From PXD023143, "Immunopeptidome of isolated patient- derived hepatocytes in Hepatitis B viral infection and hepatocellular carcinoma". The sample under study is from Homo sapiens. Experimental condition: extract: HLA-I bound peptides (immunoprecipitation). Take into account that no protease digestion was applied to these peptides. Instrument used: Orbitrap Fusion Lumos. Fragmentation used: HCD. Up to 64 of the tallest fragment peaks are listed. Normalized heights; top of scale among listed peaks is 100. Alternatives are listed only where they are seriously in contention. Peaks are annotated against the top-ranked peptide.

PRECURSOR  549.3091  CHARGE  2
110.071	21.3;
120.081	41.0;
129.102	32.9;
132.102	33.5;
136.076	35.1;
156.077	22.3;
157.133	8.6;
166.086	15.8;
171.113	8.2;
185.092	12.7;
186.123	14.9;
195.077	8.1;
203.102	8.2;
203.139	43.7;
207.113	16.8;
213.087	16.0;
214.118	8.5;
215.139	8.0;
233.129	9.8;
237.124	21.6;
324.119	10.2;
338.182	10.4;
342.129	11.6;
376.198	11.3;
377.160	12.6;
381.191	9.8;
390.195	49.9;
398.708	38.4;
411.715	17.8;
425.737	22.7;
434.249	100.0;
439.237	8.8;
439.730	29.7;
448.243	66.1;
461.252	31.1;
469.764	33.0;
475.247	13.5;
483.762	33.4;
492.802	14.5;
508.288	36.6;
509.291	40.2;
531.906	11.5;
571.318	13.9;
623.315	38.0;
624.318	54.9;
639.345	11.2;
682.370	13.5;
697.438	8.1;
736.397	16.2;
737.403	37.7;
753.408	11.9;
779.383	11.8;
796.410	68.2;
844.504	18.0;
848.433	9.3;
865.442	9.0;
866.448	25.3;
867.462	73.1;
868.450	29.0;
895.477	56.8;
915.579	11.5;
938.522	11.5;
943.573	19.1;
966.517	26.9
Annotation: immonium F = 120.08 | y1 = 132.10 | immonium Y = 136.08 | y2 = 203.14 | b6-NH3^2 = 390.20 | b6^2 = 398.71 | b7-H2O^2 = 439.24 | b7-NH3^2 = 439.73 | b7^2 = 448.24 | b8-NH3^2 = 475.25 | b8^2 = 483.76 | b5 = 682.37 | b6-NH3 = 779.38 | b6 = 796.41 | b7 = 895.48 | a8 = 938.52 | b8 = 966.52
Likeliest peptide: KRYSFNVAL (99%)
Mass error: +0.7 ppm
Backbone bonds with an ion: 4 of 8
Protein match: Ubiquitin carboxyl-terminal hydrolase 37 (USP37, Q86T82)
Organism: Homo sapiens
Measured neutral mass: 1096.604 Da
Probably co-isolated: ETELDGLRY [z=2] - y2 = 338.18 | y4 = 508.29 | y5 = 623.32 | y6 = 736.40 | y7 = 865.44